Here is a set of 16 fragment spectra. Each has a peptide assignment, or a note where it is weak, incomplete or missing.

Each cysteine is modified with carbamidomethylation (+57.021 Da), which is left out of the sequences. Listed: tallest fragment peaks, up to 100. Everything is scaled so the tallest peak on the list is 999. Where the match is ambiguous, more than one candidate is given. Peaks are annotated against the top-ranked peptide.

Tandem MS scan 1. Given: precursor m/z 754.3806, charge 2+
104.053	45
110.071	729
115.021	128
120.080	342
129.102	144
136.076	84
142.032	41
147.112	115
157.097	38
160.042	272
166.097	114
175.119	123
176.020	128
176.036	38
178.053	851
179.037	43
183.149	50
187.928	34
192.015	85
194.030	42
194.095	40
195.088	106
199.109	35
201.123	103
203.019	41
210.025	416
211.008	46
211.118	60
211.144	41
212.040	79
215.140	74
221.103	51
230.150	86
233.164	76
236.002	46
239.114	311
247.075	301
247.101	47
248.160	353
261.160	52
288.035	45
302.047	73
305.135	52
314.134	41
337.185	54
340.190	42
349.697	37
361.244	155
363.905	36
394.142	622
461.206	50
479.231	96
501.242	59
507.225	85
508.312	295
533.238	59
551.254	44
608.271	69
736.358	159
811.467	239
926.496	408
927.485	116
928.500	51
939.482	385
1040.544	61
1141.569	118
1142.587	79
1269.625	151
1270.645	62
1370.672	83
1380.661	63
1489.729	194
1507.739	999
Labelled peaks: 175.119: y1 +R | 501.242: y3 +YY | 939.482: y7 | 1040.544: y8 +T | 1141.569: y9 +T | 1269.625: y10 +Q | 1370.672: y11 +T | 239.114: b2 +HT | 221.103: b2-18 | 551.254: b5-18 | 211.118: a2 | 1507.739: parent | 110.071: imm. H | 136.076: imm. Y
First choice: HTQTTPLVEYYR (secure)
Species: Mus musculus

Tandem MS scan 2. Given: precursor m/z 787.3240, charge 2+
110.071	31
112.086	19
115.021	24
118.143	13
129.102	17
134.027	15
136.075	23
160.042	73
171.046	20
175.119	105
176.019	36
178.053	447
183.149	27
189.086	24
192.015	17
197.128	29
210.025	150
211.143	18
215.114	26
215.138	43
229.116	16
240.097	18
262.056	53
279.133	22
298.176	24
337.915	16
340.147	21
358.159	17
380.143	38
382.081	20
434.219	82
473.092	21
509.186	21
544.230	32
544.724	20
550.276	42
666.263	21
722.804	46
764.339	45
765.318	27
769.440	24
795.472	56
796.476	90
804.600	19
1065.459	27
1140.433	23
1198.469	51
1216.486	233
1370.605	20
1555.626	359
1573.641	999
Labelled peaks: 175.119: y1 +R | 434.219: y4 +AMG | 764.339: y7 +SNE | 1065.459: y10 +ATE | 1216.486: y11 +E[+21.9819] | 666.263: y12(2+) +D | 722.804: y13(2+) +L | 358.159: b3 +ELD | 509.186: b4 +E[+21.9819] | 1140.433: b10 | 215.114: y2-17 | 1198.469: y11-18 | 340.147: b3-18 | 215.138: a2 | 1573.641: parent | 380.143: int LDE[+21.9819] | 112.086: imm. R-17
First choice: ELDEATESNEAMGR with a sodium ion in place of a proton (+21.982 Da); the site is not settled (probable)
Species: Mus musculus

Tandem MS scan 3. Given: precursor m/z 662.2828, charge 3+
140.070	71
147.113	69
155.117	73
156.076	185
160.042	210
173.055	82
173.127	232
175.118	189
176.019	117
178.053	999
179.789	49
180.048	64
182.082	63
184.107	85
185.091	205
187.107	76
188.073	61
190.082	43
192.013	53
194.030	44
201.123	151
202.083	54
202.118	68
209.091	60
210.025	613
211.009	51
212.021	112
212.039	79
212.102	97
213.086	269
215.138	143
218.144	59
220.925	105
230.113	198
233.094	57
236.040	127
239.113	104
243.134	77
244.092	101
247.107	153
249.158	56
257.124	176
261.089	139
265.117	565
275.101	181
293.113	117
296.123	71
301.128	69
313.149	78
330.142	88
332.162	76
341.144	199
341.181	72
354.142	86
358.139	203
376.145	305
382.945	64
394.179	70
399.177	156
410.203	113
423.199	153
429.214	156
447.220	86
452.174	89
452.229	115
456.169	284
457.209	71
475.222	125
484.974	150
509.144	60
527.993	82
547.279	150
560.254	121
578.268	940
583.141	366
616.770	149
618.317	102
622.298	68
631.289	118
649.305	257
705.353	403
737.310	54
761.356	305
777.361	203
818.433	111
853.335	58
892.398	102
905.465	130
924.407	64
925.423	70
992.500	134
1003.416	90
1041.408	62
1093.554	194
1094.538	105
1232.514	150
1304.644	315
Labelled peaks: 156.076: y1 +H | 257.124: y2 +T | 394.179: y3 +H | 578.268: y5 +PS | 649.305: y6 +A | 777.361: y8 +GA | 892.398: y9 +D | 1232.514: y12 +PDQ | 616.770: y12(2+) | 293.113: b2 +EY | 239.113: y2-18 | 560.254: y5-18 | 631.289: y6-18 | 1003.416: y10-17 | 275.101: b2-18 | 376.145: b3-18 | 475.222: b4-18 | 265.117: a2 | 244.092: int DGA | 332.162: int TVM | 341.144: int PDQ | 423.199: int PSHT | 456.169: int PDQD | 457.209: int VMEP
First choice: EYTVMEPDQDGAAPSHTH (secure)
Species: Mus musculus

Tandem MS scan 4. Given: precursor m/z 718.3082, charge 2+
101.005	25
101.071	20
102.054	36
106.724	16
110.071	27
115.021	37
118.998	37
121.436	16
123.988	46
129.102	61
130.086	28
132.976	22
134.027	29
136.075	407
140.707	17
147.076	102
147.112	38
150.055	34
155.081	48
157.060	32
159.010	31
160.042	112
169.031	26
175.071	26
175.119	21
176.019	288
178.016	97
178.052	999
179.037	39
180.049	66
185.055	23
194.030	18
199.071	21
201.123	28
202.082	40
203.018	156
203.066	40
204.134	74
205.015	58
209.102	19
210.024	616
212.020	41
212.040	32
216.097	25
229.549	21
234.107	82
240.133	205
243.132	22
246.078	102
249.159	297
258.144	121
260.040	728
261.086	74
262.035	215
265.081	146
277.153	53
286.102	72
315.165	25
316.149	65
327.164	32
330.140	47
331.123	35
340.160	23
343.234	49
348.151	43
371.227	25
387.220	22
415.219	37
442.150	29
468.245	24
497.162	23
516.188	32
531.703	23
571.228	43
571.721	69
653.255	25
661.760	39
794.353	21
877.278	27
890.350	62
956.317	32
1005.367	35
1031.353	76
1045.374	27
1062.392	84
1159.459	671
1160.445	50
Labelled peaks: 147.112: y1 +K | 204.134: y2 +G | 890.350: y8 | 1005.367: y9 +D | 1062.392: y10 +G | 531.703: y10(2+) | 1159.459: y11 +P | 661.760: y12(2+) +Y | 277.153: b2 +IY | 129.102: y1-18 | 130.086: y1-17 | 340.160: y6-17(2+) | 1045.374: y10-17 | 571.228: y11-18(2+) | 571.721: y11-17(2+) | 653.255: y12-17(2+) | 249.159: a2 | 136.075: imm. Y
First choice: IYPGDGDTNYNGK, carrying a sodium ion in place of a proton (+21.982 Da) at an undetermined site (probable)

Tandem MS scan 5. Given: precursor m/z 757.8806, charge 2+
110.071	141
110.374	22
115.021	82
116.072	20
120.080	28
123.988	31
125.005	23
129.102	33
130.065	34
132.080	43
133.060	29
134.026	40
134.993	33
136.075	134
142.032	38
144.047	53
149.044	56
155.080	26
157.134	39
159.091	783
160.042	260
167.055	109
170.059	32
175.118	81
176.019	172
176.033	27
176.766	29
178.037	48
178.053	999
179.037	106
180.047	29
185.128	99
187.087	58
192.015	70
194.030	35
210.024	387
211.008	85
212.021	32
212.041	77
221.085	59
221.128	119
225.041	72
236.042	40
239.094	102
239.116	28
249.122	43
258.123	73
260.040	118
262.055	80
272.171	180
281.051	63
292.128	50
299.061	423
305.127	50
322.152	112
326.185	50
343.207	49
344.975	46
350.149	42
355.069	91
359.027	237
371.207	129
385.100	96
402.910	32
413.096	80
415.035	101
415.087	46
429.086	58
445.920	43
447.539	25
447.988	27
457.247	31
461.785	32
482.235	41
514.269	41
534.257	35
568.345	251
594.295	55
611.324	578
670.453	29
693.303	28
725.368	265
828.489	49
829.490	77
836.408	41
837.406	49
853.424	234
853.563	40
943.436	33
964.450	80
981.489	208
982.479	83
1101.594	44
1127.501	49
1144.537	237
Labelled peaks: 175.118: y1 +R | 272.171: y2 +P | 343.207: y3 +A | 457.247: y4 +N | 514.269: y5 +G | 611.324: y6 +P | 725.368: y7 +N | 853.424: y8 +Q | 981.489: y9 +Q | 1144.537: y10 +Y | 185.128: b2 +LA | 371.207: b3 +W | 594.295: y6-17 | 964.450: y9-17 | 157.134: a2 | 136.075: imm. Y | 159.091: imm. W
First choice: LAWYQQNPGNAPR (favoured)

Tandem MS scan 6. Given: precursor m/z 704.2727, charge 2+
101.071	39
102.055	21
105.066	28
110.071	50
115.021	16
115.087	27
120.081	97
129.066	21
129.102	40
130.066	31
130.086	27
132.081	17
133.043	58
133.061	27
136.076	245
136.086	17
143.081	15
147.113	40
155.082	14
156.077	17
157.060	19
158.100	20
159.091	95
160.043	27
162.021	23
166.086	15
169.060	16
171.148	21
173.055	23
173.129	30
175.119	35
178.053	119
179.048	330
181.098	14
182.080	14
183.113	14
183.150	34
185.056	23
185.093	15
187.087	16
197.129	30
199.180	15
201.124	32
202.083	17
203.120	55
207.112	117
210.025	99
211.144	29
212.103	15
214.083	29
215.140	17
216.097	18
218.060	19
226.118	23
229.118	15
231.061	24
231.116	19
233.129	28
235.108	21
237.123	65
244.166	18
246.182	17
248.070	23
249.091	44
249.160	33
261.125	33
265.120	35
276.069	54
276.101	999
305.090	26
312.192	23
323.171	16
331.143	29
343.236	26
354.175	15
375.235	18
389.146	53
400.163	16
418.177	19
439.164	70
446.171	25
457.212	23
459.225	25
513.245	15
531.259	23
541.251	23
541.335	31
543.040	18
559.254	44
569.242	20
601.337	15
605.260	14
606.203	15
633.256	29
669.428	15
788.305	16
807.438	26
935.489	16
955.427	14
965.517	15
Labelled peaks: 179.048: y1 +C | 276.101: y2 +P | 439.164: y3 +Y | 248.070: b2 +SC | 305.090: b3 +G | 418.177: b4 +L | 400.163: b4-18 | 788.305: b7-18 | 331.143: int CGL | 389.146: int LCD | 446.171: int GLCD | 133.043: imm. C(cam) | 136.076: imm. Y
First choice: SCGLCDLYYPC (secure)
Species: Mus musculus

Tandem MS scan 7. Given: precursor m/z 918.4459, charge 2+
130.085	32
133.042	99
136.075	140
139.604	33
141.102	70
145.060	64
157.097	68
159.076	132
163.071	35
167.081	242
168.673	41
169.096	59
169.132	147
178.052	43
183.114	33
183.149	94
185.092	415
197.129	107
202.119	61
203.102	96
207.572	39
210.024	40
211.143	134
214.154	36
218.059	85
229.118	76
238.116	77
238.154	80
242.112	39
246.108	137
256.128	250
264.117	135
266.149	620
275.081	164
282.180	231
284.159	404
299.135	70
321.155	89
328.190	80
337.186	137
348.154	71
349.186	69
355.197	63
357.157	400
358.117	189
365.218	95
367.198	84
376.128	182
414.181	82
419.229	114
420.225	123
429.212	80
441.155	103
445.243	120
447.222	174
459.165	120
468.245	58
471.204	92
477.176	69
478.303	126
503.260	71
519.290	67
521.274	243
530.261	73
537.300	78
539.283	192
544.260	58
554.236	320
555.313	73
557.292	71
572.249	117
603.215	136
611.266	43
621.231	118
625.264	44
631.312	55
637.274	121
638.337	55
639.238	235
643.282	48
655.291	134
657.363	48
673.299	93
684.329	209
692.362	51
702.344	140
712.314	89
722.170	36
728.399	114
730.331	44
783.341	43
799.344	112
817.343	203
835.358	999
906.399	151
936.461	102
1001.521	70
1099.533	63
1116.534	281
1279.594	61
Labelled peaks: 163.071: y2 +GS | 264.117: y3 +T | 639.238: y7 | 835.358: y9 +PV | 906.399: y10 +A | 1116.534: y12 +PL | 1279.594: y13 +Y | 203.102: b2 +TT | 557.292: b6 | 1001.521: b10 | 145.060: y2-18 | 246.108: y3-18 | 621.231: y7-18 | 817.343: y9-18 | 185.092: b2-18 | 256.128: b3-18 | 539.283: b6-18 | 702.344: b7-18 | 266.149: int PSV-18 | 275.081: int CGG | 282.180: int PLA | 284.159: int PSV | 355.197: int APSV | 357.157: int PVC | 376.128: int CGGT | 414.181: int PVCG | 445.243: int YPLA | 447.222: int PSVY | 471.204: int PVCGG | 478.303: int PLAPV | 572.249: int PVCGGT | 657.363: int PSVYPL | 133.042: imm. C(cam) | 136.075: imm. Y
First choice: TTAPSVYPLAPVCGGTTGS (probable)

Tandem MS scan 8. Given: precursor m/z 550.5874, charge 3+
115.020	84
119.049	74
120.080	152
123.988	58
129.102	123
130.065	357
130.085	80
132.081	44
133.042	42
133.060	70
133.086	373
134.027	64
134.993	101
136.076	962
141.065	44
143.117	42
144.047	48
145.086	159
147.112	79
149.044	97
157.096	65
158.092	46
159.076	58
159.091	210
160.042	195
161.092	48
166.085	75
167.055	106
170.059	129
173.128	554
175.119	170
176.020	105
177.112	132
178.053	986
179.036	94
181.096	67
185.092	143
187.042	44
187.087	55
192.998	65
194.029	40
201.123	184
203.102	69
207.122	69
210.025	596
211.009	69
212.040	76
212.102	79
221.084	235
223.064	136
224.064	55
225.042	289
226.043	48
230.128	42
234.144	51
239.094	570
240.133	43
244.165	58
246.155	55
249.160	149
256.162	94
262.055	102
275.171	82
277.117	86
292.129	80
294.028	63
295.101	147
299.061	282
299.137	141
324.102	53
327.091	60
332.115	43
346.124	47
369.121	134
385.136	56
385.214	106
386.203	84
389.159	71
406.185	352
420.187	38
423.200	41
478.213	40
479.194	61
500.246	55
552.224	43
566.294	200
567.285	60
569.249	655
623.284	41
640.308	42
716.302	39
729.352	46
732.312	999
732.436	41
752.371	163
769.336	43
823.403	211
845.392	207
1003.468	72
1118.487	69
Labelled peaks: 175.119: y1 +R | 246.155: y2 +A | 406.185: y3 +C | 569.249: y4 +Y | 732.312: y5 +Y | 845.392: y6 +I | 423.200: y6(2+) | 201.123: b2 +SL | 158.092: y1-17 | 389.159: y3-17 | 552.224: y4-17 | 716.302: b7-18 | 173.128: a2 | 346.124: int EDT | 133.042: imm. C(cam) | 136.076: imm. Y
First choice: SLTSEDTAIYYCAR (probable) / SLTSEDTALYYCAR (outside chance)
I/L variants: identical fragment masses.

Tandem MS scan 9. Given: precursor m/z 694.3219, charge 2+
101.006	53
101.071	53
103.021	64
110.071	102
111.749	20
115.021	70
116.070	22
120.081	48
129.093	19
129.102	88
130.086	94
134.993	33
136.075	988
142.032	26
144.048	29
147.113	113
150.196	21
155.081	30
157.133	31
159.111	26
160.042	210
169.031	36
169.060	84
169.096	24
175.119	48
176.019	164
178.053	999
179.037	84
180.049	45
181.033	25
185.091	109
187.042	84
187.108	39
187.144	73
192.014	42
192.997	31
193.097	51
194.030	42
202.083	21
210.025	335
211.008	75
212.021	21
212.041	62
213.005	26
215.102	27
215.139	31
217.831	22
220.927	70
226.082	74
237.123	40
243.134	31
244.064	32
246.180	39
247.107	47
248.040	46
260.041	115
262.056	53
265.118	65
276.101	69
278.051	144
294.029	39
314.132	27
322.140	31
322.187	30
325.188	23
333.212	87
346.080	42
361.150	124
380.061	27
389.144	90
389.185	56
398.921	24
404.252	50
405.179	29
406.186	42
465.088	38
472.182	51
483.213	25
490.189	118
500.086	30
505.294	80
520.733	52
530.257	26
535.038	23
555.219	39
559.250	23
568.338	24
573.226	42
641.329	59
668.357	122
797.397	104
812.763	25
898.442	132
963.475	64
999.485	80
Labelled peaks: 147.113: y1 +K | 246.180: y2 +V | 333.212: y3 +S | 404.252: y4 +A | 505.294: y5 +T | 668.357: y6 +Y | 797.397: y7 +E | 898.442: y8 +T | 999.485: y9 +T | 169.060: b2 +AN[-17.0265] | 226.082: b3 +G | 389.144: b4 +Y | 490.189: b5 +T | 129.102: y1-18 | 130.086: y1-17 | 472.182: b5-18 | 573.226: b6-18 | 361.150: a4 | 322.140: int GYT | 136.075: imm. Y
First choice: AN[-17.0265]GYTTEYTASVK (favoured)

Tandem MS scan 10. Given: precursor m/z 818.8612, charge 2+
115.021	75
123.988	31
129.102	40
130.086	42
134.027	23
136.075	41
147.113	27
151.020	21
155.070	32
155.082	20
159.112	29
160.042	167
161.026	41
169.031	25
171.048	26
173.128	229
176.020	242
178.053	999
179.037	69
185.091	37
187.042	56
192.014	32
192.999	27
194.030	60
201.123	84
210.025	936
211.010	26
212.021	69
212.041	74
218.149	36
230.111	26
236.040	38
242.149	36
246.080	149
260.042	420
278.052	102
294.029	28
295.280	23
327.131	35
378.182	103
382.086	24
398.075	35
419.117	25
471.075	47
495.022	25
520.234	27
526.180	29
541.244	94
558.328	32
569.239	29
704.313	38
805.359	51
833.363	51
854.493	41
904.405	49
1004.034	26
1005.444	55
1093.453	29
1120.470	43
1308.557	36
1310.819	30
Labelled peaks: 147.113: y1 +K | 218.149: y2 +A | 378.182: y3 +C | 541.244: y4 +Y | 704.313: y5 +Y | 805.359: y6 +T | 1308.557: y11 | 201.123: b2 +SL | 129.102: y1-18 | 130.086: y1-17 | 173.128: a2 | 136.075: imm. Y
First choice: SLQTDDTATYYCAK (probable)

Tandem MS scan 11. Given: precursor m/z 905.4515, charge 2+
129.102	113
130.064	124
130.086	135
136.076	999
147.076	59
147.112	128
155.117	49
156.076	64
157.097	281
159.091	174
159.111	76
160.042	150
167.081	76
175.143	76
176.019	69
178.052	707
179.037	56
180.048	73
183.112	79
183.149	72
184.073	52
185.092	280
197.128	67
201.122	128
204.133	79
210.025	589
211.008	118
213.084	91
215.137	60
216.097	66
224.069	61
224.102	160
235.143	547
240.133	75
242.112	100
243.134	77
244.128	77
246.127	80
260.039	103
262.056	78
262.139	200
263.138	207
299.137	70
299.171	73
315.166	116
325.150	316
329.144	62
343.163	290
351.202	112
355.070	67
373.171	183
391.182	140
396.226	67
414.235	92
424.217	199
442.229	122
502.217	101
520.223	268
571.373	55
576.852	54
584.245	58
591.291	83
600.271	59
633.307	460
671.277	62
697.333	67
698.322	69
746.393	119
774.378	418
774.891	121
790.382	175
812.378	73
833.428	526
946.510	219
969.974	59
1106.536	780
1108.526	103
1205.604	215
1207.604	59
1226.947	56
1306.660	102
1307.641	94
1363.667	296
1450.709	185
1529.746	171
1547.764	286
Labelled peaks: 147.112: y1 +K | 262.139: y2 +D | 391.182: y3 +E | 520.223: y4 +E | 633.307: y5 +L | 746.393: y6 +I | 833.428: y7 +S | 946.510: y8 +L | 1106.536: y9 +C | 1205.604: y10 +V | 1306.660: y11 +T | 1363.667: y12 +G | 1450.709: y13 +S | 1547.764: y14 +P | 774.378: y14(2+) | 263.138: b2 +VY | 129.102: y1-18 | 130.086: y1-17 | 244.128: y2-18 | 373.171: y3-18 | 502.217: y4-18 | 1529.746: y14-18 | 235.143: a2 | 157.097: int PS-28 | 167.081: int PS-18 | 183.112: int TV-18 | 185.092: int PS | 201.122: int TV | 215.137: int LE-28 | 224.102: int PSG-18 | 242.112: int PSG | 243.134: int LE | 343.163: int PSGT | 442.229: int PSGTV | 136.076: imm. Y
First choice: VYPSGTVCLSILEEDK (secure)
Species: Mus musculus

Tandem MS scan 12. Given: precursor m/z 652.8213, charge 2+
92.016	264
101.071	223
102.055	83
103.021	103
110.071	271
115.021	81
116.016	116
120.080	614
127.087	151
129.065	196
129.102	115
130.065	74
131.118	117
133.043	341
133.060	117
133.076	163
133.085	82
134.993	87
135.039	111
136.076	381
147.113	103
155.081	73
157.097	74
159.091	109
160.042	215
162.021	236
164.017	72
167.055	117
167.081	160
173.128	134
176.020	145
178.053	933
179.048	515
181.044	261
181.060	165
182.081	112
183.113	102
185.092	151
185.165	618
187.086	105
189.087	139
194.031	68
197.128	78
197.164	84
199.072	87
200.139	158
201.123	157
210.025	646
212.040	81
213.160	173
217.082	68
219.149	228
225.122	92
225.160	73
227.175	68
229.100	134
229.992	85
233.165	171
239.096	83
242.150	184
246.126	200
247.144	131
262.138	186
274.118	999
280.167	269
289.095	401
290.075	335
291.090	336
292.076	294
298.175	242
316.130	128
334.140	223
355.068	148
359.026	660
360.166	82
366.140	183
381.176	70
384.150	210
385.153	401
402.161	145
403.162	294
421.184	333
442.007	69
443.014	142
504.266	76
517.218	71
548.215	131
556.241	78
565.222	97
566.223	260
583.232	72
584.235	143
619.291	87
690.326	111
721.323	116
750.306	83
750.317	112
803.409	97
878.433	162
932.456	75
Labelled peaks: 147.113: y1 +K | 262.138: y2 +D | 504.266: y4 +LQ[+0.9840] | 619.291: y5 +D | 690.326: y6 +A | 803.409: y7 +L | 932.456: y8 +E | 213.160: b2 +VL | 129.102: y1-18 | 185.165: a2 | 102.055: imm. E | 133.043: imm. C(cam)
First choice: VLCELADLQ[+0.9840]DK (probable)
Species: Mus musculus

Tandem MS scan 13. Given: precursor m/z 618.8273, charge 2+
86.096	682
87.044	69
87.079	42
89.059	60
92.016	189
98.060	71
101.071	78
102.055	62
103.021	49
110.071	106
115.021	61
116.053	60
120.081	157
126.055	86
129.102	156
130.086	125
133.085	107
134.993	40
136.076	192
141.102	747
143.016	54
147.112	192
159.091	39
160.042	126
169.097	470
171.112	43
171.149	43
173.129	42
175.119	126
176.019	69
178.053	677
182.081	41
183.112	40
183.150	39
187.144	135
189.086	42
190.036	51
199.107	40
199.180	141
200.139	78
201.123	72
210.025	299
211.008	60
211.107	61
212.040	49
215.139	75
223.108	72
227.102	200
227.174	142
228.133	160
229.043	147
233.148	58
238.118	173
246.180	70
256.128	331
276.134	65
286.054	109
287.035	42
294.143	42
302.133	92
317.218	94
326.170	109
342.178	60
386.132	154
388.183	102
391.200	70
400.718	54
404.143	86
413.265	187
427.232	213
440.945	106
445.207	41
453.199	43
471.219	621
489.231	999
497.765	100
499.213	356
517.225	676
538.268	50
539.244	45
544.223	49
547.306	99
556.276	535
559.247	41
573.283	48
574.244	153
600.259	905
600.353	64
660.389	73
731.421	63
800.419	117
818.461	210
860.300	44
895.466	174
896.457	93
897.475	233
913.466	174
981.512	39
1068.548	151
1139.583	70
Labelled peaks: 147.112: y1 +K | 246.180: y2 +V | 317.218: y3 +A | 547.306: y5 +TE | 660.389: y6 +I | 731.421: y7 +A | 818.461: y8 +S | 981.512: y9 +Y | 1068.548: y10 +S | 1139.583: y11 +A | 169.097: b2 +PA | 256.128: b3 +S | 129.102: y1-18 | 130.086: y1-17 | 238.118: b3-18 | 559.247: b6-18 | 141.102: a2 | 228.133: a3 | 302.133: int TEA | 86.096: imm. L/I | 102.055: imm. E | 136.076: imm. Y
First choice: PASYSAITEAVK (secure)
Species: Mus musculus

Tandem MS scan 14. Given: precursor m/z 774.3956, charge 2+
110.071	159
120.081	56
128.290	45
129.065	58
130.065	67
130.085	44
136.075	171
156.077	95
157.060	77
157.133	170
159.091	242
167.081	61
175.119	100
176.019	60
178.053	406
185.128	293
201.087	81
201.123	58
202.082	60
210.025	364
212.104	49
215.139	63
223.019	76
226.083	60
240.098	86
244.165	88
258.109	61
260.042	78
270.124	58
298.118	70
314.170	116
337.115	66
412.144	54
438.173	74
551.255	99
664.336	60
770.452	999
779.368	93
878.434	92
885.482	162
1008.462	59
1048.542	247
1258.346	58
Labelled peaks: 175.119: y1 +R | 770.452: y7 | 885.482: y8 +D | 1048.542: y9 +Y | 185.128: b2 +IA | 314.170: b3 +E | 157.133: a2 | 201.087: int AE | 201.123: int SL | 212.104: int PN | 136.075: imm. Y | 159.091: imm. W
First choice: IAEWYDPNASLLR (secure)
Species: Mus musculus

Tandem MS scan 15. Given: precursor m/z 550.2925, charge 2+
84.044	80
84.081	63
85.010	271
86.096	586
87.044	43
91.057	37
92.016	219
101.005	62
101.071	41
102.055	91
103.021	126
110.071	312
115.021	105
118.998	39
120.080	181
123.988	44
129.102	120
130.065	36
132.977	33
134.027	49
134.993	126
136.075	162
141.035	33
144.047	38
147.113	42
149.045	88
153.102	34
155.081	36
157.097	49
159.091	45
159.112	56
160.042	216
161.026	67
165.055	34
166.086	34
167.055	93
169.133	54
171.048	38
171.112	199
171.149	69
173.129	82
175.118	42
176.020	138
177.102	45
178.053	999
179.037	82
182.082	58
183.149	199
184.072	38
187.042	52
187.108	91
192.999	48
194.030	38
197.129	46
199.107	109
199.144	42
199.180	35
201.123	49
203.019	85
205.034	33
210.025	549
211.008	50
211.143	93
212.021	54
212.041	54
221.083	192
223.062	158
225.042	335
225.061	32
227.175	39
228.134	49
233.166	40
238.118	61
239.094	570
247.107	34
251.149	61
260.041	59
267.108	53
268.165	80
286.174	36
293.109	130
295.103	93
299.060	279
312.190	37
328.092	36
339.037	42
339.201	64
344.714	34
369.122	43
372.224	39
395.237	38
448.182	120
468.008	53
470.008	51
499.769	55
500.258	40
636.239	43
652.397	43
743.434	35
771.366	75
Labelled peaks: 182.082: y1 +Y | 448.182: y3 +HE | 499.769: y8(2+) | 199.107: b2 +TP | 312.190: b3 +I | 652.397: b6 +QVL | 395.237: b7(2+) +H | 293.109: y2-18 | 771.366: y6-17 | 171.112: a2 | 84.044: imm. E-18 | 86.096: imm. L/I | 101.071: imm. Q | 102.055: imm. E | 110.071: imm. H | 136.075: imm. Y
First choice: TPIQVLHEY (uncertain)

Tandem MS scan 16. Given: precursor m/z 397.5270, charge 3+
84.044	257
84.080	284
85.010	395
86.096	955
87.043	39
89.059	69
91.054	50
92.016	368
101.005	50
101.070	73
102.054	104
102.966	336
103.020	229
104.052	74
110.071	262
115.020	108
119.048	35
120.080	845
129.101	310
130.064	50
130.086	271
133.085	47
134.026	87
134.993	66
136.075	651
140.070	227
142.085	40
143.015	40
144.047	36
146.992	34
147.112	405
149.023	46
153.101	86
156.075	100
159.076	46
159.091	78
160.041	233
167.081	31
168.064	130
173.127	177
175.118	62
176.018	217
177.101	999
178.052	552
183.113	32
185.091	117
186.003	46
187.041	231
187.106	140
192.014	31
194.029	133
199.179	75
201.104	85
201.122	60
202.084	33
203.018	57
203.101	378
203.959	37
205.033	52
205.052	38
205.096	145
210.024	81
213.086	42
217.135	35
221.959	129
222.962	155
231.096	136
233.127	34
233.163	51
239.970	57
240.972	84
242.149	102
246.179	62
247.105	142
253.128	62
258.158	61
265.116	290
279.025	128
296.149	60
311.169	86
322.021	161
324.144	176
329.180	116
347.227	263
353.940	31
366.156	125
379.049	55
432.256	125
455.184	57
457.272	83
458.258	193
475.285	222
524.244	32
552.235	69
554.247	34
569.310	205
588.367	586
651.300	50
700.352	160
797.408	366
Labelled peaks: 147.112: y1 +K | 246.179: y2 +V | 432.256: y3 +W | 569.310: y4 +H | 700.352: y5 +M | 797.408: y6 +P | 231.096: b2 +TE | 129.101: y1-18 | 130.086: y1-17 | 213.086: b2-18 | 203.101: a2 | 84.044: imm. E-18 | 84.080: imm. K-17 | 102.054: imm. E | 104.052: imm. M | 110.071: imm. H | 136.075: imm. Y | 159.091: imm. W
First choice: TEYPMHWVK (secure)

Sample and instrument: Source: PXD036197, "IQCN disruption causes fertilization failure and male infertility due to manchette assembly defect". The biological material was derived from Mus musculus. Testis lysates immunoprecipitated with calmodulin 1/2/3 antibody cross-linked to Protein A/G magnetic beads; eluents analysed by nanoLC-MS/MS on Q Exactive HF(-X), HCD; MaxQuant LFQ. The proteins underwent trypsin digestion. Mass spectrometer used: Q Exactive HF. Note that fragments of known charge are reported as if singly charged.